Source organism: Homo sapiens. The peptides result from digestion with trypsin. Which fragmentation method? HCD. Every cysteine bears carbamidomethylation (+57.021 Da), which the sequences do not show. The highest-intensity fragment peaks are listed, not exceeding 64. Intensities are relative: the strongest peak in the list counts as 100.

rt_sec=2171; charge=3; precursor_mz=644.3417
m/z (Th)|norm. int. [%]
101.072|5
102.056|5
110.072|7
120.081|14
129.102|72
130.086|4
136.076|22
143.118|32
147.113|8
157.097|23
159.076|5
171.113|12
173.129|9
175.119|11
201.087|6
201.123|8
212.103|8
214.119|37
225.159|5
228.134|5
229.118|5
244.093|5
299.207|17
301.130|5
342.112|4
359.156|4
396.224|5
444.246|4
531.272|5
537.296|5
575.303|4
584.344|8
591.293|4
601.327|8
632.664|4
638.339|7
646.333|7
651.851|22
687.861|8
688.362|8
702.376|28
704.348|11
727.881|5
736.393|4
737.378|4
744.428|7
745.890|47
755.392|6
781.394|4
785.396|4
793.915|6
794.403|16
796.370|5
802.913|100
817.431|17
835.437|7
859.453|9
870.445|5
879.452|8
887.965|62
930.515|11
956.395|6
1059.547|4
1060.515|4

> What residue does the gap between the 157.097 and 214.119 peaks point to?
The interval measures 57.022 and matches glycine (G), residue mass 57.021.

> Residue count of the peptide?
A total of 18 residues.

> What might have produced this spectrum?
GVGLNSTTQSVLSRPMQR [almost certain]

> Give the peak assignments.
  802.91 y14^2
  129.10 a2
  887.97 y16^2
  745.89 y13^2
  214.12 b3
  143.12 int. GL-CO
  702.38 y12^2
  157.10 b2
  651.85 y11^2
  794.40 y14-NH3^2
  171.11 int. GL
  175.12 y1
  859.45 y15^2
  173.13 int. LS-CO
  879.45 y16-NH3^2
  201.12 int. LS
  601.33 y10^2
  638.34 precursor-H2O^3
  793.92 y14-H2O^2
  101.07 Q immonium
  531.27 y4
  228.13 int. LN
  537.30 y9^2
  737.38 y13-NH3^2
  444.25 y7^2

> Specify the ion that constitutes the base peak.
Identity of m/z 802.913: y14^2 - the last 14 residues (NSTTQSVLSRPMQR), charge 2+.

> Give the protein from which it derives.
Roquin-1 (RC3H1, Q5TC82), residues 118 to 135.